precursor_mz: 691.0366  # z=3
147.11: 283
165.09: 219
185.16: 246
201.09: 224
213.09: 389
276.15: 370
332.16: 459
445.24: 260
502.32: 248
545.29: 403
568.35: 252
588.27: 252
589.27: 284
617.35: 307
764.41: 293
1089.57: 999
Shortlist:
1. VLNAGLAEVDPDLFDIIEK, strong
Calculated mass: 2070.0885 Da | Mass error: -0.2 ppm | Share of listed intensity explained: 78% | Backbone bonds with an ion: 7 of 18 | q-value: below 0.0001 | Protein match: Serine hydroxymethyltransferase (shmt, Q8W4V3) | Position in protein: 56-74 | Measured neutral mass: 2070.088 Da | Order not shown by the fragments: V1-L6, A7-D10, P11-L13
Interpreted peaks:
147.11: y1
185.16: a2
201.09: AE internal
213.09: DP internal
276.15: y2
502.32: y4
545.29: y9²⁺
568.35: b6
588.27: PDLFD internal
617.35: y5
764.41: y6
1089.57: y9

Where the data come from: Source organism: Chlamydomonas reinhardtii. Sample conditions: material: soluble secretome of mating gametes; extract: SDS-PAGE gel slice, tryptic digest. Protease used: trypsin. Note that the instrument was Orbitrap Fusion.